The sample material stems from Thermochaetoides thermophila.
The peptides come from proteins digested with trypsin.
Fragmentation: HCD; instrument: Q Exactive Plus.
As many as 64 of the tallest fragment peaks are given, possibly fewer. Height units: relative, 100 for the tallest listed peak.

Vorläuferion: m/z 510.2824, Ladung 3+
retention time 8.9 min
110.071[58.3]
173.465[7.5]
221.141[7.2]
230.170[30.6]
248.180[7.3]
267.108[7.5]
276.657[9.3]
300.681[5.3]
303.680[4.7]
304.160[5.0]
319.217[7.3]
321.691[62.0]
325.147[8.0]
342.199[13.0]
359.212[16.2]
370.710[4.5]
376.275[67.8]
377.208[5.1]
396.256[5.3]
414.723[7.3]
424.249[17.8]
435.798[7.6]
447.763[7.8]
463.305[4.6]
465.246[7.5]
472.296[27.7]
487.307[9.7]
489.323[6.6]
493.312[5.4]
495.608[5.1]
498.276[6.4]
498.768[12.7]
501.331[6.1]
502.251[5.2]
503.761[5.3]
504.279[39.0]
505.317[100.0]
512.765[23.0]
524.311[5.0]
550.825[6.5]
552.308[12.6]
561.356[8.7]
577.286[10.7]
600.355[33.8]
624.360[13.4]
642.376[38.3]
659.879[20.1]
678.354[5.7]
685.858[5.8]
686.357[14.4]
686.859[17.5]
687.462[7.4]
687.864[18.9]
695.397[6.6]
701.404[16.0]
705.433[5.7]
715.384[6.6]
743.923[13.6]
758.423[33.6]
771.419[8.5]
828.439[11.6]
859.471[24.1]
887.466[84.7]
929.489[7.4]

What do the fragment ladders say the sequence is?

The precursor has m/z 510.2824 and charge 3+, which gives a neutral mass of 1527.825 Da.

y-ion ladder, read starting at the C-terminus, from H2O plus a proton (19.018):
y1 376.275: +357.257 = K(+229.16)
y2 505.317: +129.042 = E
y3 642.376: +137.059 = H
y4 771.419: +129.043 = E
y5 828.439: +57.020 = G
y6 929.489: +101.050 = T
The gap from the last y ion to the whole peptide (MH+) is 599.34, which corresponds to a gap of unknown composition

b ions read from the N-terminal end; the starting point is a proton (1.007):
b1 359.212: +358.205 = E with the terminal +229.16
b2 472.296: +113.084 = L/I
b3 600.355: +128.059 = Q
b4 701.404: +101.049 = T
b5 758.423: +57.019 = G
b6 887.466: +129.043 = E
Last b -> MH+ - H2O (whole peptide): 623.36 = a gap of unknown composition

This spectrum was matched to [+229.1629]-EIQTGEHEK[+229.1629], which has a computed mass of 1527.830 Da. The steps do not tell L from I, so the letters chosen there are not shown by the ladders.

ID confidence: confident, 99%
Peak identities:
- y2, 505.317
- b6, 887.466
- y1, 376.275
- y3^2+, 321.691
- imm H, 110.071
- precursor-H2O^3+, 504.279
- y3, 642.376
- b3, 600.355
- b5, 758.423
- tag ion, 230.170
- b2, 472.296
- a6, 859.471
- b7^2+, 512.765
- b1, 359.212
- b4, 701.404
- y3-H2O, 624.360
- y5, 828.439
- b8^2+, 577.286
- y2-H2O, 487.307
- y4, 771.419
- int(EH), 267.108
- y6^2+, 465.246
- y6, 929.489
- y5^2+, 414.723
- b7-H2O^2+, 503.761
- y4-H2O^2+, 377.208